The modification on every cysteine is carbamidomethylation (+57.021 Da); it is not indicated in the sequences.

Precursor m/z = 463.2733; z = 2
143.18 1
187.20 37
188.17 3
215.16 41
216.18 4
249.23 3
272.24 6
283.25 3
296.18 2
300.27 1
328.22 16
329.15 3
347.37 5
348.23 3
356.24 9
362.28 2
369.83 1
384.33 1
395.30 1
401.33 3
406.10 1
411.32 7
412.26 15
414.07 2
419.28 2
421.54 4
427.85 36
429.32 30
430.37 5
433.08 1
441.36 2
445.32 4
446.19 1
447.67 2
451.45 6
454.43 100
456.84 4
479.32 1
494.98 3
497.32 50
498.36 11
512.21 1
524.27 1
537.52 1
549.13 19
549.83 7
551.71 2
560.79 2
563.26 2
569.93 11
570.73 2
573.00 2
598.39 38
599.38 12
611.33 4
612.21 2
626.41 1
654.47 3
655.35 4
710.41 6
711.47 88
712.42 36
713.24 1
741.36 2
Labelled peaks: 272.24 = y2 | 497.32 = y4 | 249.23 = y4(2+) | 598.39 = y5 | 711.47 = y6 | 356.24 = y6(2+) | 215.16 = b2 | 328.22 = b3 | 429.32 = b4 | 654.47 = b6 | 411.32 = b4-H2O | 187.20 = a2 | 401.33 = a4 | 412.26 = b4-NH3 or y7(2+) | 454.43 = precursor-H2O(2+) | 430.37 = b4+i | 498.36 = y4+i | 599.38 = y5+i | 712.42 = y6+i
Proposed sequence: TLLTPQPR (confident)
Mass error: -7.8 ppm; Intensity explained: 75%; Measured neutral mass: 924.532 Da; Order taken from the database: T1-L2, P5-Q6, P7-R8

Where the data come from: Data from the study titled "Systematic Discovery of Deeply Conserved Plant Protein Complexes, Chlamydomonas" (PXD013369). The origin of the sample is Chlamydomonas reinhardtii. The sample: run type: fraction series; strain: UTEX 2337 (cell wall-less); material: whole cells; extract: nuclear extract (CelLytic PN kit); method: size exclusion fractionation (BioSep-SEC-s4000), Orbitrap Fusion; fraction: 34. The peptides come from proteins digested with trypsin. Fragment m/z values are accurate only to about 0.5.